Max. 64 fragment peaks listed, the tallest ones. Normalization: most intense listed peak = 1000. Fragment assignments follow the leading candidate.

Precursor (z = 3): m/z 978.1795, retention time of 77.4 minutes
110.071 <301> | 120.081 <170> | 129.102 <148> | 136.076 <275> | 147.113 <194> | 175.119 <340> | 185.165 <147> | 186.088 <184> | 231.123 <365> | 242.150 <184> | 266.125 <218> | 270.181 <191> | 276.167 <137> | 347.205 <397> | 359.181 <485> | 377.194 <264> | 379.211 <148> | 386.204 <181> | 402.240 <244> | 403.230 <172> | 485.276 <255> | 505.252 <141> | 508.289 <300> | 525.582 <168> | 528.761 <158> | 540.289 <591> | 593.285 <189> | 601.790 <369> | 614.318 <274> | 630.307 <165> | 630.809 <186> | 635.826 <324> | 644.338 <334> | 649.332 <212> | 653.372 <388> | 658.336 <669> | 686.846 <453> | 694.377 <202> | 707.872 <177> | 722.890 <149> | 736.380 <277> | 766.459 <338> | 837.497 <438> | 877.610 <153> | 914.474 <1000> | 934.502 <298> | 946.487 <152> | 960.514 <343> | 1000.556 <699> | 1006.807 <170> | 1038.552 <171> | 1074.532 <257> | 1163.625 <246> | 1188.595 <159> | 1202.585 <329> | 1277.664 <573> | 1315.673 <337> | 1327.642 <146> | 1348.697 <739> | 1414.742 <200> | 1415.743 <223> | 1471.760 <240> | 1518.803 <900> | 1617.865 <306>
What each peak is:
| m/z | ion |
|---|---|
| 147.113 | y1 +K |
| 403.230 | y3 +QQ |
| 540.289 | y4 +H |
| 653.372 | y5 +L |
| 766.459 | y6 +L |
| 837.497 | y7 +A |
| 1000.556 | y8 +Y |
| 1163.625 | y9 +Y |
| 1277.664 | y10 +N |
| 1348.697 | y11 +A |
| 1518.803 | y13 +GI |
| 1617.865 | y14 +V |
| 377.194 | b3 +(-17.03)-QKH |
| 359.181 | b6²⁺ +PDK |
| 1074.532 | b9 +DLE |
| 1202.585 | b10 +Q |
| 601.790 | b10²⁺ |
| 1315.673 | b11 +L |
| 658.336 | b11²⁺ |
| 1414.742 | b12 +V |
| 707.872 | b12²⁺ |
| 1471.760 | b13 +G |
| 736.380 | b13²⁺ |
| 129.102 | y1-H2O |
| 386.204 | y3-NH3 |
| 722.890 | y12-NH3²⁺ |
| 528.761 | b9-H2O²⁺ |
| 593.285 | b10-NH3²⁺ |
| 649.332 | b11-H2O²⁺ |
| 186.088 | internal-AN |
| 242.150 | internal-QL |
| 266.125 | internal-HQ |
| 270.181 | internal-LVG |
| 379.211 | internal-LHQ |
| 110.071 | immonium H |
| 136.076 | immonium Y |
| 1415.743 | b12+i |
Assignment: (-17.03)-QKHPDKDLEQLVGIANYYALLHQQK (99%)
Molecular formula: C133H206N36O39 | Theoretical neutral mass: 2931.5243 Da | Intensity explained: 62% | Bond coverage: 17 of 24 | Organism: Homo sapiens | Precursor neutral mass: 2931.517 Da | Residues the ladder does not order: Q1-H3, P4-K6, D7-E9

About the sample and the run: Source organism: Homo sapiens. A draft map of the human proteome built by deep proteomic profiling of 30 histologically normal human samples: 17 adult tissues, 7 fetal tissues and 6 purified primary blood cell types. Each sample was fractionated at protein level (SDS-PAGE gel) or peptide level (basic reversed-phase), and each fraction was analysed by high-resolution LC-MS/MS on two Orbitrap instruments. Recorded for this sample: clinical group: histologically normal; time: adult; material: frontal cortex; extract: basic reversed-phase peptide fractionation; method: basic reversed-phase fractionation, LTQ Orbitrap Elite; fraction: 08. Digestion of the proteins employed trypsin. The spectra were recorded with HCD fragmentation.